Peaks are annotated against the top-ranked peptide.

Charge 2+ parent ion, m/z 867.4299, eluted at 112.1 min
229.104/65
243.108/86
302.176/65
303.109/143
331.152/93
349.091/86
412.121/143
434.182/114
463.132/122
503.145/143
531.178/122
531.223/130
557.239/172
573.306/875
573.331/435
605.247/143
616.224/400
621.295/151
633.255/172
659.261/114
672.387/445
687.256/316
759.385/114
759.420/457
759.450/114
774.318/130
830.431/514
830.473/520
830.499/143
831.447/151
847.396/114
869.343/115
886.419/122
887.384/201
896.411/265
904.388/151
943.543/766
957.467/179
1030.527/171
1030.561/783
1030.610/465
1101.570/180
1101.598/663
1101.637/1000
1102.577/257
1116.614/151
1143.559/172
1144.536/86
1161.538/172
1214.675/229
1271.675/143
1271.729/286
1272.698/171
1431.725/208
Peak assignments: 573.31 y5; 1030.56 y10; 943.54 y9; 1101.60 y11; 759.42 y7; 672.39 y6; 616.22 b6-NH3; 687.26 b7-NH3; 1271.73 y13; 1214.68 y12; 1431.73 y14; 887.38 b9-NH3; 633.26 b6; 1161.54 b12; 904.39 b9; 303.11 b3; 605.25 a6; 503.15 b5-NH3; 463.13 b4
ID: GNMC[Carbamidomethyl]GIASLASVPMVAR, 0.99
PTMs: carbamidomethylation on C4; Precursor mass error: +1.7 ppm; Matched intensity: 49%; Residues whose order the peaks leave open: G1-M3, P13-R17

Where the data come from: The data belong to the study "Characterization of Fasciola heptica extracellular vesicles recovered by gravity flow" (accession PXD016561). Origin (species): Fasciola hepatica. The sample: material: extracellular vesicles from excretory-secretory products; time: adult stage, 5 h culture; extract: gravity flow dialysis isolation. Peptides were generated by digestion with trypsin.